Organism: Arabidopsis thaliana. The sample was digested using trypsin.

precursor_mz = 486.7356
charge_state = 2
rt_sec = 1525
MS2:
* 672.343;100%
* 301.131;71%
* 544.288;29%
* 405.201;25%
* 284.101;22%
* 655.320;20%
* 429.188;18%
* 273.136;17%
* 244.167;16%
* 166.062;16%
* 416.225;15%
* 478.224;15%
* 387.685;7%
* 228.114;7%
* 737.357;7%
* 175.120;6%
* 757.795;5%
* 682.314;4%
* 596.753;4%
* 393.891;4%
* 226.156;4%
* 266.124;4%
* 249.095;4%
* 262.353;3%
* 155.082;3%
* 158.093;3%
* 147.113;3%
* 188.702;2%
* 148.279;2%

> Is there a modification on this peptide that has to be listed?
None.

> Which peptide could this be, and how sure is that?
1. YHQQGPSR 99%

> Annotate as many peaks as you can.
175.120 (y1), 416.225 (y4), 544.288 (y5), 672.343 (y6), 405.201 (y7++), 301.131 (b2), 429.188 (b3), 158.093 (y1-NH3), 655.320 (y6-NH3), 273.136 (a2), 478.224 (precursor-NH3++), 155.082 (GP internal), 266.124 (HQ internal)

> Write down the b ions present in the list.
b2 and b3.

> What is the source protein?
Pumilio homolog 5 (APUM5, Q9LJX4), residues 577 to 584; number of other genes with the same peptide: 3.

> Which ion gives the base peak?
It is y6 at m/z 672.343: the last 6 residues (QQGPSR), charge 1+.

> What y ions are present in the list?
y1, y4, y5, y6 and y7.